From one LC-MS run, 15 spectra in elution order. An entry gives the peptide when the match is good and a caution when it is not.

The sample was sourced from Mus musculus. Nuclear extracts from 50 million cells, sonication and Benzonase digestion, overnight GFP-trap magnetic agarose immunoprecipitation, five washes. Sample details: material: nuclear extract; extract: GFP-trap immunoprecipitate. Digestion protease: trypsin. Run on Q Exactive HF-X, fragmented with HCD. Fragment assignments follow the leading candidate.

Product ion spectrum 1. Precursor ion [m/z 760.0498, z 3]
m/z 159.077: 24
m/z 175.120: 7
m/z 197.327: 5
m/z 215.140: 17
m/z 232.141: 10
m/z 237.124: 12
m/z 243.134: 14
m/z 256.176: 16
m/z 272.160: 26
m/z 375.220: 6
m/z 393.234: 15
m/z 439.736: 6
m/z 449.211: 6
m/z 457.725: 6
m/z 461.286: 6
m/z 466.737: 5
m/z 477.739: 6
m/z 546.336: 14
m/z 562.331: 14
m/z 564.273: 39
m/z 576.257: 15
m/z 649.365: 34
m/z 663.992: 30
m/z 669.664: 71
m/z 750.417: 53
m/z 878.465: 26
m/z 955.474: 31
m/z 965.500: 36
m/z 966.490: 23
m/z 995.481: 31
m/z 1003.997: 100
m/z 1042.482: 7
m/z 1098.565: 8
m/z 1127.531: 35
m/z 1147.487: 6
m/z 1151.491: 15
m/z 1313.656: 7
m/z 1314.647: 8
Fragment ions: 461.286 -> y(4); 562.331 -> y(5); 649.365 -> y(6); 750.417 -> y(7); 878.465 -> y(8); 439.736 -> y(8)(2+); 965.500 -> y(9); 955.474 -> y(18)(2+); 1003.997 -> y(19)(2+); 669.664 -> y(19)(3+); 159.077 -> b(2); 272.160 -> b(3); 1098.565 -> b(11); 1313.656 -> b(13); 995.481 -> y(19)-17(2+)
Putative peptide: TGLPPSRNSTSSQSQTSTASRK [highly likely, 90%]
Elemental formula: C90H156N32O37
Protein's organism: Mus musculus
Neutral mass: 2277.128 Da

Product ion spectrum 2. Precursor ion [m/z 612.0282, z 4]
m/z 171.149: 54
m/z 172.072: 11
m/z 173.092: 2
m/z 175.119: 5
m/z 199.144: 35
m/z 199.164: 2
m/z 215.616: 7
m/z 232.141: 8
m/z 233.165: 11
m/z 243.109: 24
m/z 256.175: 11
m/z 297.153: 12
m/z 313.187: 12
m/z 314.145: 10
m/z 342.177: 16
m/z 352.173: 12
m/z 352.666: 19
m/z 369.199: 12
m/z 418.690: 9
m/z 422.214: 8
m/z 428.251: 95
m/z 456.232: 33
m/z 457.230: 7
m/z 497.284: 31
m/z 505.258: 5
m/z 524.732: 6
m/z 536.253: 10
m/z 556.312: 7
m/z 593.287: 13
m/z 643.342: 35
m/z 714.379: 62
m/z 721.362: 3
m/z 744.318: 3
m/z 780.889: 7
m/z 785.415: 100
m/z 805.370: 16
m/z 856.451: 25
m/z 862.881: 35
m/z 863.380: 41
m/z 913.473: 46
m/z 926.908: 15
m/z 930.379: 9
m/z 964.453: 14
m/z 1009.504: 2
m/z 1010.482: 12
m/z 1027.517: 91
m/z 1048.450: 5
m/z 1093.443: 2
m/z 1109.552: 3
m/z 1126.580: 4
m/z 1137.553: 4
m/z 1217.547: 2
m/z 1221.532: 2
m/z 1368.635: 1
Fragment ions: 175.119 -> y(1); 232.141 -> y(2); 369.199 -> y(3); 456.232 -> y(4); 593.287 -> y(5); 297.153 -> y(5)(2+); 721.362 -> y(6); 418.690 -> y(7)(2+); 1048.450 -> y(9); 524.732 -> y(9)(2+); 536.253 -> b(9)(2+); 805.370 -> b(13)(2+); 862.881 -> b(14)(2+); 926.908 -> b(15)(2+); 352.173 -> y(3)-17; 352.666 -> y(6)-17(2+); 1217.547 -> b(10)-17; 863.380 -> b(14)(2+) M+1
Putative peptide: TRVEERDGQYYPDDQHSHGR [highly likely, 90%]
Elemental formula: C101H149N35O37
Protein's organism: Mus musculus
Neutral mass: 2444.084 Da

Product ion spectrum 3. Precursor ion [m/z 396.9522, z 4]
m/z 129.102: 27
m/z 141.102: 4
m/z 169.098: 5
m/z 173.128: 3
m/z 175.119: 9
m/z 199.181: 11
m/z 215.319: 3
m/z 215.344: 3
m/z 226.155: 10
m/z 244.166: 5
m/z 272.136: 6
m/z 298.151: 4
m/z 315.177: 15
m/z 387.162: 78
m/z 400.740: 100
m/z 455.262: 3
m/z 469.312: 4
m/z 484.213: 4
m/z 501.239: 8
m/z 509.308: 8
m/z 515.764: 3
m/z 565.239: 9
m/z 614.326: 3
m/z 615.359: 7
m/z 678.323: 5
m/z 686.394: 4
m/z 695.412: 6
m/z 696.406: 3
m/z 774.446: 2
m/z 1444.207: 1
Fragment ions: -
Putative peptide: not identified
Neutral mass: 1583.780 Da

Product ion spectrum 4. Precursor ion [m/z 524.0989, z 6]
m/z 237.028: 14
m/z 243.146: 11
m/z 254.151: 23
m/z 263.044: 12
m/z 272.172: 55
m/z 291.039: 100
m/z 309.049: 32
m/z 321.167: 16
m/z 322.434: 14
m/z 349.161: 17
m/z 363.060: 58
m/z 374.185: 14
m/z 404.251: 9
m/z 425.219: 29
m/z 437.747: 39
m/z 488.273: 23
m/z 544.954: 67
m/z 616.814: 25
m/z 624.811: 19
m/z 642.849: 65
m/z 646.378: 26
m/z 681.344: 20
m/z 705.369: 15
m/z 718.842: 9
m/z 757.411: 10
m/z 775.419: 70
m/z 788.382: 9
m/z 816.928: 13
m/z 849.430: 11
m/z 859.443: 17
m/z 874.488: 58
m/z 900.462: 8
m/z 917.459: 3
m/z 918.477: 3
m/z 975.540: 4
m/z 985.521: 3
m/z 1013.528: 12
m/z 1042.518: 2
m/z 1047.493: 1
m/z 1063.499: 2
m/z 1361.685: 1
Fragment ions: 272.172 -> y(2); 642.849 -> y(12)(2+); 816.928 -> y(16)(2+); 544.954 -> y(16)(3+); 243.146 -> b(3); 374.185 -> b(4); 616.814 -> b(15)(2+); 718.842 -> b(17)(2+); 1042.518 -> y(10)-17; 349.161 -> internal PGGH; 488.273 -> internal PPHR
Putative peptide: GGKMPGGPKPGGGPGM[Oxidation]GAPGGHPKPPHRGGGEPR [about even, 55%]
Neutral mass: 3138.550 Da

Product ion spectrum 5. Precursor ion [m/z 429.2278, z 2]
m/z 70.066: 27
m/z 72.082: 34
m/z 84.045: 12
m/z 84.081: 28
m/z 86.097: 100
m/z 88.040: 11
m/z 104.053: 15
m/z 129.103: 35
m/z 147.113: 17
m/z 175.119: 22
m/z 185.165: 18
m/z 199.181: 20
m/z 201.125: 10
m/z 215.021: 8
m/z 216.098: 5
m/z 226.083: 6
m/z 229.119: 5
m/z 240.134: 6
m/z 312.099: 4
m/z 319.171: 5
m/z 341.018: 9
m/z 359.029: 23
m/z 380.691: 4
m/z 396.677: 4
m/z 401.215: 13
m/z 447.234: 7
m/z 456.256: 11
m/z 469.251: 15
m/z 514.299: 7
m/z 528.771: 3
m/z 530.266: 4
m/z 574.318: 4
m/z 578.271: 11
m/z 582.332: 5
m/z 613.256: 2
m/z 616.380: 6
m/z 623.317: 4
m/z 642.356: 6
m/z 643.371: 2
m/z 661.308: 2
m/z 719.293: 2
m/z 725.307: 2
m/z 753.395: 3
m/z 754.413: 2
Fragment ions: 175.119 -> y(1); 401.215 -> y(3); 514.299 -> y(4); 642.356 -> y(5); 216.098 -> b(2); 70.066 -> P immonium; 84.045 -> E-18 immonium; 86.097 -> L/I immonium
Putative peptide: NTQLPER [more likely than not, 65%]
Neutral mass: 856.441 Da

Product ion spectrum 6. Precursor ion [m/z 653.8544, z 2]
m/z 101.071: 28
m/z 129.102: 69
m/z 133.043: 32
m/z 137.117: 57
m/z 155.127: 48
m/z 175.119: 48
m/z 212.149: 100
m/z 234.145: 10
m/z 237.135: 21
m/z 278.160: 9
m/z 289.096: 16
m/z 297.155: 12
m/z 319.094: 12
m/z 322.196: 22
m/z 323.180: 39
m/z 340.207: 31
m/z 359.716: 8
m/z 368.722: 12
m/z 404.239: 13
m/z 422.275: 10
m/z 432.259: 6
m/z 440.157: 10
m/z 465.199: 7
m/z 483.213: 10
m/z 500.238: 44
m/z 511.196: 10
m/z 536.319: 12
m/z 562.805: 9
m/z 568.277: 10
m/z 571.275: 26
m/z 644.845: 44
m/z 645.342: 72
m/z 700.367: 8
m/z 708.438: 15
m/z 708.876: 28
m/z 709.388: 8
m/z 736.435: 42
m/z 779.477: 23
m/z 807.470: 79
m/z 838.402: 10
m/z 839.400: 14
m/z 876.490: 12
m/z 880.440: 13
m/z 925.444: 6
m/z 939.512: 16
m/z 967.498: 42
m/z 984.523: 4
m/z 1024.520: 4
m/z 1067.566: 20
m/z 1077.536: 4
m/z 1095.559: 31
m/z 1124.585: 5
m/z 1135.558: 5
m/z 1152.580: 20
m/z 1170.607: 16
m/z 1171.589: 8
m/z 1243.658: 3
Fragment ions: -
Putative peptide: unidentified
Neutral mass: 1305.694 Da

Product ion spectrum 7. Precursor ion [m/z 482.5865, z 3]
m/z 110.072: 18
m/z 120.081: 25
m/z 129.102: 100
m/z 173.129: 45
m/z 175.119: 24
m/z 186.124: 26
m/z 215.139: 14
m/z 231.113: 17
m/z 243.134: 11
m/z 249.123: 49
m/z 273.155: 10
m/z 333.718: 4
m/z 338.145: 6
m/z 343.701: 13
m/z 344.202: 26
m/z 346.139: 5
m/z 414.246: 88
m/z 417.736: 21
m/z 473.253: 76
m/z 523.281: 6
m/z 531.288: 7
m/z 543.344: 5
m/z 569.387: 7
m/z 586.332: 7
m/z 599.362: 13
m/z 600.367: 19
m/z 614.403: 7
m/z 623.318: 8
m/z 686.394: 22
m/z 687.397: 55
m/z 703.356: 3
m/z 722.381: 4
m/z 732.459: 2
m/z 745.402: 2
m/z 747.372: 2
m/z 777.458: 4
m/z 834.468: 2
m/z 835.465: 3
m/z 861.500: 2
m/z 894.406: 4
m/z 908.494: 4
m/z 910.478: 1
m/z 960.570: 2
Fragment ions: -
Putative peptide: no confident match
Neutral mass: 1444.738 Da

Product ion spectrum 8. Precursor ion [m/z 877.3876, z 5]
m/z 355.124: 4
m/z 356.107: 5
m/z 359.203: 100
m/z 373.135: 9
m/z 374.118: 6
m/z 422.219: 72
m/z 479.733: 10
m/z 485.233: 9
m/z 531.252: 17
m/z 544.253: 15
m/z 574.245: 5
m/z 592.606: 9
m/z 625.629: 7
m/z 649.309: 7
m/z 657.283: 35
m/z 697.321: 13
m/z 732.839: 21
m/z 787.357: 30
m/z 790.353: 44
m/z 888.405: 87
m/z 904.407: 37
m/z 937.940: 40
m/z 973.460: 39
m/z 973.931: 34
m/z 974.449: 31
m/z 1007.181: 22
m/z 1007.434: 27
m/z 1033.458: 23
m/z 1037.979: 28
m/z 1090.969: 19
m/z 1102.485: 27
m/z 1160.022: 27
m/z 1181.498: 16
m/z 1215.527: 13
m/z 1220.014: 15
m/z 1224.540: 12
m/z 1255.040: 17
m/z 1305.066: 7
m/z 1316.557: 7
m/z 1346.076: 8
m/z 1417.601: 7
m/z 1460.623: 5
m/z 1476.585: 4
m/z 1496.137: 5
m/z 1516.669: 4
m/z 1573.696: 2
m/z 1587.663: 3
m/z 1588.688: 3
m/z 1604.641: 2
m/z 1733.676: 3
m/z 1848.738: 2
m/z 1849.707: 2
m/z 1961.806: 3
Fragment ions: -
Putative peptide: not identified
Neutral mass: 4381.902 Da

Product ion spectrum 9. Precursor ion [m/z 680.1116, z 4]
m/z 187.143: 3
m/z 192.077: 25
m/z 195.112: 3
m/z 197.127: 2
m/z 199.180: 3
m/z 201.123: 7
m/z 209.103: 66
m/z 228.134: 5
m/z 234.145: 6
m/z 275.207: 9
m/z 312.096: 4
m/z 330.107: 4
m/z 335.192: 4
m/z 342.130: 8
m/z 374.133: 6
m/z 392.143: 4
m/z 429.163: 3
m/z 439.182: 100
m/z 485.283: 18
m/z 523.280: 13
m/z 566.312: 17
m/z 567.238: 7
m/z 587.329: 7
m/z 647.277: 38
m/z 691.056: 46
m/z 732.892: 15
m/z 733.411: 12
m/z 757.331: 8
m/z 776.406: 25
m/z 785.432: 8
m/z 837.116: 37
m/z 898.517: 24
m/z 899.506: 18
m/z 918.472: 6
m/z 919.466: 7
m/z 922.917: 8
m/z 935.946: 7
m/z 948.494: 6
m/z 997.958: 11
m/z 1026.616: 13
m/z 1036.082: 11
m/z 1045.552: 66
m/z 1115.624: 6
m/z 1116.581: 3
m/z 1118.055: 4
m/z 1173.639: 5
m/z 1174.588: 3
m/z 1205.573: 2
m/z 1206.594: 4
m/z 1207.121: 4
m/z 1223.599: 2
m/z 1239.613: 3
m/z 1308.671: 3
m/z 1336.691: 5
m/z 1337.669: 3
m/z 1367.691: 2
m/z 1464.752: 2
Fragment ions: 275.207 -> y(2); 948.494 -> y(8); 1045.552 -> y(9); 523.280 -> y(9)(2+); 1173.639 -> y(10); 587.329 -> y(10)(2+); 1036.082 -> y(18)(2+); 691.056 -> y(18)(3+); 837.116 -> y(22)(3+); 209.103 -> b(2); 647.277 -> b(6); 195.112 -> internal PP; 201.123 -> internal LS; 342.130 -> internal PED; 429.163 -> internal PDTD; 439.182 -> internal PPED
Putative peptide: AHPPEDPRLSFPSIKPDTDQTLKK [highly likely, 90%]
Elemental formula: C121H193N33O38
Protein's organism: Mus musculus
Neutral mass: 2716.417 Da

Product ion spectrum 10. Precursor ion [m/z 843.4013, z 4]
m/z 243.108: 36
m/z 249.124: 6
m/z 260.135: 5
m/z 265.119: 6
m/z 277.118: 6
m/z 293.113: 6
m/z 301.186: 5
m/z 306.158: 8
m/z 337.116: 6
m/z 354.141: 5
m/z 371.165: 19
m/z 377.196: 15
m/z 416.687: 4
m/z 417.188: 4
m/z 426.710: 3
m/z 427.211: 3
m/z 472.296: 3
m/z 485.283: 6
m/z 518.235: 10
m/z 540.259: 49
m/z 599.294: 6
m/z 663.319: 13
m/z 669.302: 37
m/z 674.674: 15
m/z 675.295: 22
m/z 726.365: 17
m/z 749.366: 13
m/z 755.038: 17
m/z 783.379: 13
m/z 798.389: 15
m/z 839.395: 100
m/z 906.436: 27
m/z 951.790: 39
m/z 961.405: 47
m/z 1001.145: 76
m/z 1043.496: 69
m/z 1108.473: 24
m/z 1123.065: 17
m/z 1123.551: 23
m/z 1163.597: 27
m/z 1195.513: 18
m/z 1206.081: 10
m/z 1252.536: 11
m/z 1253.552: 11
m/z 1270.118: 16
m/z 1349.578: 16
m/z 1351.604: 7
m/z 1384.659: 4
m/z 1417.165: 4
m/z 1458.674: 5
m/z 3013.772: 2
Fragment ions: 306.158 -> y(2); 377.196 -> y(3); 540.259 -> y(4); 669.302 -> y(5); 416.687 -> y(6)(2+); 961.405 -> y(7); 1108.473 -> y(8); 1195.513 -> y(9); 1252.536 -> y(10); 1349.578 -> y(11); 675.295 -> y(11)(2+); 951.790 -> y(23)(3+); 1043.496 -> y(25)(3+); 243.108 -> b(2); 371.165 -> b(3); 518.235 -> b(4); 783.379 -> b(6); 599.294 -> b(9)(2+); 663.319 -> b(10)(2+); 674.674 -> b(16)(3+); 755.038 -> b(19)(3+); 1270.118 -> b(21)(2+); 354.141 -> b(3)-17; 1123.065 -> b(19)-18(2+); 1123.551 -> b(19)-17(2+); 249.124 -> internal FE-28; 265.119 -> internal EY-28; 277.118 -> internal FE; 293.113 -> internal EY; 417.188 -> y(6)(2+) M+1
Putative peptide: NQQFHKEREQPPRFAQPGSFEYEYAMR [almost certain, 99%]
Elemental formula: C150H216N44O44S
Protein's organism: Mus musculus
Neutral mass: 3369.576 Da

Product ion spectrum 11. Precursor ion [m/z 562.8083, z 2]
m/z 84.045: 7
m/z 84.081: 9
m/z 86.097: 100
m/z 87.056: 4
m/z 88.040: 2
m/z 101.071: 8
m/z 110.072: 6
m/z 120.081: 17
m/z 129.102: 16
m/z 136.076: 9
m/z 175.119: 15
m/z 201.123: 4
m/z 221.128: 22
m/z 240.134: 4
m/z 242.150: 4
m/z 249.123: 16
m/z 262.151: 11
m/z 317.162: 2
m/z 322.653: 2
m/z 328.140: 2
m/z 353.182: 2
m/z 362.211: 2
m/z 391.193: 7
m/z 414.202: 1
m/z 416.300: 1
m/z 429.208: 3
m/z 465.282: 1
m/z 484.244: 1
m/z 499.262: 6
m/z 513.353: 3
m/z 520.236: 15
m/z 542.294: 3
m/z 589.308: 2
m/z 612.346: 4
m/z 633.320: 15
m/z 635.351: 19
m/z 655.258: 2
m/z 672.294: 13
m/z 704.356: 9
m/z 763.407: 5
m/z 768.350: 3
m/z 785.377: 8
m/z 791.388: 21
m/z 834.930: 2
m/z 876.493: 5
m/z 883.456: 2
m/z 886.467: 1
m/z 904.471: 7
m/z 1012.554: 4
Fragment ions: 175.119 -> y(1); 635.351 -> y(5); 763.407 -> y(6); 876.493 -> y(7); 249.123 -> b(2); 362.211 -> b(3); 221.128 -> a(2); 242.150 -> internal LQ; 84.045 -> Q-17 immonium; 86.097 -> L/I immonium; 101.071 -> Q immonium; 120.081 -> F immonium; 136.076 -> Y immonium
Putative peptide: TFLQPSYLR [about even, 60%]
Neutral mass: 1123.602 Da
Looks chimeric with: NEKDNALLSAIEESR (3+), giving 262.151 -> y(2); 391.193 -> y(3); 520.236 -> y(4); 633.320 -> y(5); 672.294 -> b(6); 704.356 -> y(6); 785.377 -> b(7); 791.388 -> y(7); 904.471 -> y(8)

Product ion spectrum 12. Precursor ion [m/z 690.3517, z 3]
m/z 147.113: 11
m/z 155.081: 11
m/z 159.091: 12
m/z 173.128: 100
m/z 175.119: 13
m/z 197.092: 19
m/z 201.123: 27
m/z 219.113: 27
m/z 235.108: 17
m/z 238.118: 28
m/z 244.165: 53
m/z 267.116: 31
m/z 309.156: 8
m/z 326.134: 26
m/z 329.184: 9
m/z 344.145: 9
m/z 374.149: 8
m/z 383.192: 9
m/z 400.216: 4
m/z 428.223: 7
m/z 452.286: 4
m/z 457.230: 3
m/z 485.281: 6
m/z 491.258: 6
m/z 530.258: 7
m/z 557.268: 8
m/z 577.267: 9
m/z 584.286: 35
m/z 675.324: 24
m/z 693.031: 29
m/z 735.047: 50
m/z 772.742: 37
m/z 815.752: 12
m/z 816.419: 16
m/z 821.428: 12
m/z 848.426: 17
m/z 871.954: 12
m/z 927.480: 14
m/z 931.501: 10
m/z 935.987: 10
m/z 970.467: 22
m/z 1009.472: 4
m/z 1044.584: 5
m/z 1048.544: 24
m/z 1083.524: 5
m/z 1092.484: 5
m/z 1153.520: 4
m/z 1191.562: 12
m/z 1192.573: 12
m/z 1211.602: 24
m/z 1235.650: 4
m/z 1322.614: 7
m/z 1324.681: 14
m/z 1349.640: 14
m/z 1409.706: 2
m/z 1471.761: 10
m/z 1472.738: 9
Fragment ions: -
Putative peptide: unidentified
Neutral mass: 2068.033 Da
Some peaks fit a peptide that may have been co-isolated: TVQTAVFLYSLYKEGHSK (3+), giving 147.113 -> y(1); 201.123 -> b(2); 329.184 -> b(3); 428.223 -> y(4); 557.268 -> y(5); 848.426 -> y(7); 1048.544 -> y(9); 1211.602 -> y(10); 1324.681 -> y(11); 1471.761 -> y(12)

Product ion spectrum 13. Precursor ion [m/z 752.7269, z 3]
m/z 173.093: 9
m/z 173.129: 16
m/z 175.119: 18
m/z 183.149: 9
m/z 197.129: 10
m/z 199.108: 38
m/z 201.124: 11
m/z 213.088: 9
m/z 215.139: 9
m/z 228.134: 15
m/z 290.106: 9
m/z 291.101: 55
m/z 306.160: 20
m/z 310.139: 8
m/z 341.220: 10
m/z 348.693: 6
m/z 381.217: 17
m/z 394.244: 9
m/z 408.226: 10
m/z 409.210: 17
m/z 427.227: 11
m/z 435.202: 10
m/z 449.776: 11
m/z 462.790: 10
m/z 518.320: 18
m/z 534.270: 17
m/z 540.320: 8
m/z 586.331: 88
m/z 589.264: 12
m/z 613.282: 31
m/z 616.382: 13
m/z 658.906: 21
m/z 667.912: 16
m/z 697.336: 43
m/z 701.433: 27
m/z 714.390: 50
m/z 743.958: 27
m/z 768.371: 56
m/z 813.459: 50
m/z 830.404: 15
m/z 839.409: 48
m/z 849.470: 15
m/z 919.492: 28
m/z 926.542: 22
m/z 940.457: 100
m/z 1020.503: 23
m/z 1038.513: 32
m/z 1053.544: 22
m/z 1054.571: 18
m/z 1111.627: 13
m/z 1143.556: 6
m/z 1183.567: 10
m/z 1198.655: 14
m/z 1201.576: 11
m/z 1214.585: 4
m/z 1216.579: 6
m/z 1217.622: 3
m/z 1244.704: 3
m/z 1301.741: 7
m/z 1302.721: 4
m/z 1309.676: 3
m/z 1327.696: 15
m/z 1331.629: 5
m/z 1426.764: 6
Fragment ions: -
Putative peptide: no confident match
Neutral mass: 2255.159 Da

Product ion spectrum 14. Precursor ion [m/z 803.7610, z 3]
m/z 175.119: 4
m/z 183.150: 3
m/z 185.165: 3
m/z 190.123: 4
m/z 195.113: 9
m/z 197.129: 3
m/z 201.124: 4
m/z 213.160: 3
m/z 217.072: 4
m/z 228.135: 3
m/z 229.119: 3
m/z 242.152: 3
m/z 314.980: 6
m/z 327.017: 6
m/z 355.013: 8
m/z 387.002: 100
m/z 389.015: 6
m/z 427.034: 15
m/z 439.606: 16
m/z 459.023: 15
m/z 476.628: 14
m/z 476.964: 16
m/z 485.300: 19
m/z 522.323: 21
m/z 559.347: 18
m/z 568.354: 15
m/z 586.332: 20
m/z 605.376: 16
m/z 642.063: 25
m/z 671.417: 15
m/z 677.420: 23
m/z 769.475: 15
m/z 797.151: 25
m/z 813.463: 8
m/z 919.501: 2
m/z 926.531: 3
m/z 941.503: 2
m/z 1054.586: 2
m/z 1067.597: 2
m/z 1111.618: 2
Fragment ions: -
Putative peptide: unknown
Neutral mass: 2408.261 Da

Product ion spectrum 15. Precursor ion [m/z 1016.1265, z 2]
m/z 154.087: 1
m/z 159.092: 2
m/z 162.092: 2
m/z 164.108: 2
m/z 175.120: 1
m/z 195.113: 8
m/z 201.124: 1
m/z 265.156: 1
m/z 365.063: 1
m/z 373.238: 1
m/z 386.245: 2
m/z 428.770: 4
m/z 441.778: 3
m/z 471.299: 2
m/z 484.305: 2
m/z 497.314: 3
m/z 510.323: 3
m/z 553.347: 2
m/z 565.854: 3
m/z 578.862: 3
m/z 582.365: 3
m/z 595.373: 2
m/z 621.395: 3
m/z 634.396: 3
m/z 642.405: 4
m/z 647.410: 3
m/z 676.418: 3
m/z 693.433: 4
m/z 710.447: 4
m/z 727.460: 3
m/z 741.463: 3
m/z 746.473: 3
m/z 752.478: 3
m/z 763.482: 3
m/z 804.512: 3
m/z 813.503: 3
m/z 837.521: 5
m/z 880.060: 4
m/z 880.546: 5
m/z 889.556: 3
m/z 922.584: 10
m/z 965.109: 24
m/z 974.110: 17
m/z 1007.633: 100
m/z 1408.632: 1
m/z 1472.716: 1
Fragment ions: -
Putative peptide: unassigned
Neutral mass: 2030.238 Da